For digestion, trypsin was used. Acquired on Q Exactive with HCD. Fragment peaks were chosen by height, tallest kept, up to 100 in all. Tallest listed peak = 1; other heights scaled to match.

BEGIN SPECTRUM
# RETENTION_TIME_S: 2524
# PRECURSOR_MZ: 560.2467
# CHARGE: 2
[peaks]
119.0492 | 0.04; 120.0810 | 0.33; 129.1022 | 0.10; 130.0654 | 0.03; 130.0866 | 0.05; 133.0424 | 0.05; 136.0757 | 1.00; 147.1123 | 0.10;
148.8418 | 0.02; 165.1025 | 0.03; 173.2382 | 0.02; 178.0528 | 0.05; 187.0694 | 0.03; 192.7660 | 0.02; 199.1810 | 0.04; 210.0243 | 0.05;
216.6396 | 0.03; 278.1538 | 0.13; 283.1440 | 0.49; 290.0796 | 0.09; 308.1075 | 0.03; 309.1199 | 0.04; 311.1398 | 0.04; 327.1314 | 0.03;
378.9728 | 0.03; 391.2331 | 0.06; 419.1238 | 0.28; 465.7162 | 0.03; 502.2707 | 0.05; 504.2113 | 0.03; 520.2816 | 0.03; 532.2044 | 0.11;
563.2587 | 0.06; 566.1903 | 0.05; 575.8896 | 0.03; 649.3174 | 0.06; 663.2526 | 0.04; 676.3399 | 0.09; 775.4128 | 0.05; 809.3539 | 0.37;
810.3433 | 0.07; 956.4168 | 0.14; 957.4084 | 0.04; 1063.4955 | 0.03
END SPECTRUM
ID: YFC(+57.02)EEIMK, 99%
PTMs: carbamidomethylation on C3
Chemical formula: C50H74N10O15S2
Precursor mass error: +1.1 ppm
Matched intensity: 79%
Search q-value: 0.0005
Measured neutral mass: 1118.479 Da
Fragment ions: 120.08 -> Imm-F; 129.10 -> y1-H2O+; 130.09 -> y1-NH3+; 133.04 -> Imm-C(cam); 136.08 -> Imm-Y; 147.11 -> y1+; 278.15 -> y2+; 283.14 -> a2+; 290.08 -> internal-C(+57.02)E; 308.11 -> internal-FC(+57.02); 311.14 -> b2+; 391.23 -> y3+; 419.12 -> internal-C(+57.02)EE; 502.27 -> y4-H2O+; 520.28 -> y4+; 532.20 -> internal-C(+57.02)EEI; 566.19 -> internal-FC(+57.02)EE; 649.32 -> y5+; 809.35 -> y6+; 956.42 -> y7+